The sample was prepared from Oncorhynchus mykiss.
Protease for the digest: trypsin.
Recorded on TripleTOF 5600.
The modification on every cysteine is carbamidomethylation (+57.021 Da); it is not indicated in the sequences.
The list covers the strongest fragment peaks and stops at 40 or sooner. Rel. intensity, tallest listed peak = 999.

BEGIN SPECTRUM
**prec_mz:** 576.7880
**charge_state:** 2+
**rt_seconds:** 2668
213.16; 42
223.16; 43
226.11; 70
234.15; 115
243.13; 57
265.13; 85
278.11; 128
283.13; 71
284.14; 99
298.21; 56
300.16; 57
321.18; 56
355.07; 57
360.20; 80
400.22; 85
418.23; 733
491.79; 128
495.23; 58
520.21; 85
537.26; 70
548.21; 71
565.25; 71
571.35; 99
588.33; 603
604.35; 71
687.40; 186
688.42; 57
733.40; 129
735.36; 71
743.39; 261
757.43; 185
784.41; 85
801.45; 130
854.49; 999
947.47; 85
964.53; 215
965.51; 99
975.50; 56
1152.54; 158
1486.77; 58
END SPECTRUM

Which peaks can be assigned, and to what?
234.15: y2; 321.18: y3; 418.23: y4; 588.33: y6; 687.40: y7; 801.45: y8; 964.53: y9; 565.25: b5; 735.36: b7; 400.22: y4-H2O; 784.41: y8-NH3; 947.47: y9-NH3; 548.21: b5-NH3

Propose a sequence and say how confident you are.
GMYNVGLPSSK
Estimated probability: 0.99
Lower-ranked matches: none